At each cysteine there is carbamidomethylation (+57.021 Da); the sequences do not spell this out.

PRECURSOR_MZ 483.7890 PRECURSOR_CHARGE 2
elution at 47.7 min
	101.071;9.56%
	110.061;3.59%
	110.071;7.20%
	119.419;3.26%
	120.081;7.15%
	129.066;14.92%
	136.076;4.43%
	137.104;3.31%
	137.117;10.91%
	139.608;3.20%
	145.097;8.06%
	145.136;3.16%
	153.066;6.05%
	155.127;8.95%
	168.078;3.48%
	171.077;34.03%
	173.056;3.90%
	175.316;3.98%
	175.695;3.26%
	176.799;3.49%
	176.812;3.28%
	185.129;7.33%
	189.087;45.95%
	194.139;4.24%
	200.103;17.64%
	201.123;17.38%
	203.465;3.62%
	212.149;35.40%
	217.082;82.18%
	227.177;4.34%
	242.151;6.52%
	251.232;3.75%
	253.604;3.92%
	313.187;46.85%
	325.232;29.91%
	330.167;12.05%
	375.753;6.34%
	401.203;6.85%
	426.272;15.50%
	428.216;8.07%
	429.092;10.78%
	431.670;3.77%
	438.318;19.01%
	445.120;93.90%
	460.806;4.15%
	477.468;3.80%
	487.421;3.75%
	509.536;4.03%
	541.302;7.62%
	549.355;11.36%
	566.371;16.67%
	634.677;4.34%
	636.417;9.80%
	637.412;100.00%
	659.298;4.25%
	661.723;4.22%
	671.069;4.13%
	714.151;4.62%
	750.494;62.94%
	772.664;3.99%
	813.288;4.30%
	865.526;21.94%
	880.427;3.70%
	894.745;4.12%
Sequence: TDIAQLLGK[Label:13C(6)15N(2)]
Confidence in the match: very strong
Modified residues: a heavy SILAC label on K9
Theoretical neutral mass: 965.5637 Da
Mass error: -0.3 ppm
Matched intensity: 63%
Cleavages seen: 8 of 8
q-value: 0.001
Protein match: Fructose-bisphosphate aldolase class 1 (fbaB, P0A991)
Precursor neutral mass: 965.563 Da
Assigned peaks: 101.071 -> Q immonium | 137.117 -> y1-H2O | 155.127 -> y1 | 185.129 -> internal IA | 189.087 -> a2 | 194.139 -> y2-H2O | 200.103 -> internal AQ | 212.149 -> y2 | 217.082 -> b2 | 227.177 -> internal LL | 242.151 -> internal QL | 313.187 -> internal IAQ | 325.232 -> y3 | 330.167 -> b3 | 375.753 -> y7++ | 401.203 -> b4 | 426.272 -> internal IAQL | 428.216 -> internal DIAQ | 438.318 -> y4 | 566.371 -> y5 | 637.412 -> y6 | 750.494 -> y7 | 865.526 -> y8

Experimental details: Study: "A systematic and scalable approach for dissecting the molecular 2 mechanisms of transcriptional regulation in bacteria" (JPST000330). This sample is of Escherichia coli origin. Enzymatic digestion was performed using trypsin. Instrument and fragmentation method: LTQ Orbitrap Elite, HCD.